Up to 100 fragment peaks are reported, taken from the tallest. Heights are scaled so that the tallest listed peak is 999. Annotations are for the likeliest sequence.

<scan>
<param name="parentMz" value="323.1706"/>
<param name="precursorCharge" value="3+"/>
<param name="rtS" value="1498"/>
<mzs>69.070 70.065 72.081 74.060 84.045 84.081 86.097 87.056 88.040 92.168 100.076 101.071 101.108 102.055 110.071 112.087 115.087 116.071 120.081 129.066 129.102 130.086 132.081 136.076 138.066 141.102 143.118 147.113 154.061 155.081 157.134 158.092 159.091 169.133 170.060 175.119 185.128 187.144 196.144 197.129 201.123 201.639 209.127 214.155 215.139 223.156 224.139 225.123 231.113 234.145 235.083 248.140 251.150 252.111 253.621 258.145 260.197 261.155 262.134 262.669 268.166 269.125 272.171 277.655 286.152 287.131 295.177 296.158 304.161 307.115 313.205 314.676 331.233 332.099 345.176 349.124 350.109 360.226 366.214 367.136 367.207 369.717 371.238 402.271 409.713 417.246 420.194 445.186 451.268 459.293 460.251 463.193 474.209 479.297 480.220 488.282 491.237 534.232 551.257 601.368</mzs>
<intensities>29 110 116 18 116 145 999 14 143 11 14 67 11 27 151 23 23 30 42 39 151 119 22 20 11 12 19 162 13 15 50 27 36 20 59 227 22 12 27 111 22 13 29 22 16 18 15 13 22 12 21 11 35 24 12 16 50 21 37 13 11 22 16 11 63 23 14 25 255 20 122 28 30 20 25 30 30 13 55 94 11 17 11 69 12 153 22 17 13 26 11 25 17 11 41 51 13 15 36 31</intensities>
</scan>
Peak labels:
ion	m/z
y1 +R	175.119
y2 +E	304.161
y3 +I	417.246
y3^2+	209.127
y4 +A	488.282
y5 +L	601.368
y6^2+ +H	369.717
b3 +DNH	367.136
b4 +L	480.220
b5 +A	551.257
y1-17	158.092
y2-18	286.152
y2-17	287.131
b3-18	349.124
b3-17	350.109
b4-17	463.193
b5-17	534.232
a1	88.040
internal LA-28	157.134
internal LA	185.128
internal HL-28	223.156
internal HL	251.150
internal NH	252.111
E-18 immonium	84.045
L/I immonium	86.097
N immonium	87.056
E immonium	102.055
H immonium	110.071
R-17 immonium	112.087
Plausible peptides:
1. DNHLAIER 99%
Formula: C40H66N14O14
Calculated monoisotopic mass: 966.4883 Da
Precursor error: +1.7 ppm
Intensity explained: 53%
Backbone bonds with an ion: 6 of 7
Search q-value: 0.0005
Protein: Band 4.1-like protein 1 (Epb41l1, Q9Z2H5)
Protein positions: 596-603
Organism: Mus musculus
Measured neutral mass: 966.490 Da

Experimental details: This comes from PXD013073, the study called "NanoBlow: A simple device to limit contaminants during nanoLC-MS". Sample organism: Mus musculus. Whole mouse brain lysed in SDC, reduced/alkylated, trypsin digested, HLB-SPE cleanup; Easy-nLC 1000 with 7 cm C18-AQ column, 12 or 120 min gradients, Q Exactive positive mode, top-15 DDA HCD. Digestion was done with trypsin. Spectra were recorded on Q Exactive using HCD fragmentation.